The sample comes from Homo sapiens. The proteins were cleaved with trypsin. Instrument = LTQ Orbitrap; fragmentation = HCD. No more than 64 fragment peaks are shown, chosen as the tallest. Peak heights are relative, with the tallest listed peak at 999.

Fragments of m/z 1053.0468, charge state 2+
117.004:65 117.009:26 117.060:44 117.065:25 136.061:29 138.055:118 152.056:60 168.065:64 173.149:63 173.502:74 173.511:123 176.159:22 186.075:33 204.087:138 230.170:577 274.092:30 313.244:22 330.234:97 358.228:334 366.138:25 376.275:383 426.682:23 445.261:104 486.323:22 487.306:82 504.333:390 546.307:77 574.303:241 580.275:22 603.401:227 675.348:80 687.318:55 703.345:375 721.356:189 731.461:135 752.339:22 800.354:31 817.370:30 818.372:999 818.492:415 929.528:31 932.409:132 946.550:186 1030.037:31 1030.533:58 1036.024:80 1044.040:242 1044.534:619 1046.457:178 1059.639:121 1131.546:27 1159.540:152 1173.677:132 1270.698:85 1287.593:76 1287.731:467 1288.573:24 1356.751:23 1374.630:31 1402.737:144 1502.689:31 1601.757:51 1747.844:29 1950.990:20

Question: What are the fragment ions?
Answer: cleaved tag at 230.170, a1 at 330.234, b1 at 358.228, y1 at 376.275, b2 at 445.261, y2-H2O at 486.323, y2-NH3 at 487.306, y2 at 504.333, a3 at 546.307, b3 at 574.303, y3 at 603.401, a4 at 675.348, b4 at 703.345, y4 at 731.461, b5-H2O at 800.354, b5 at 818.372, y5 at 818.492, y6-NH3 at 929.528, b6 at 932.409, y6 at 946.550, precursor-H2O²⁺ at 1044.040, precursor-NH3²⁺ at 1044.534, b7 at 1046.457, y7 at 1059.639, a8 at 1131.546, b8 at 1159.540, y8 at 1173.677, y9-NH3 at 1270.698, b9 at 1287.593, y9 at 1287.731, b10 at 1374.630, y10 at 1402.737, b11 at 1502.689, b12 at 1601.757

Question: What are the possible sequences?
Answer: (tmt)-QSEEN(deam)NNLQSQVQK(tmt) (confident, 99%)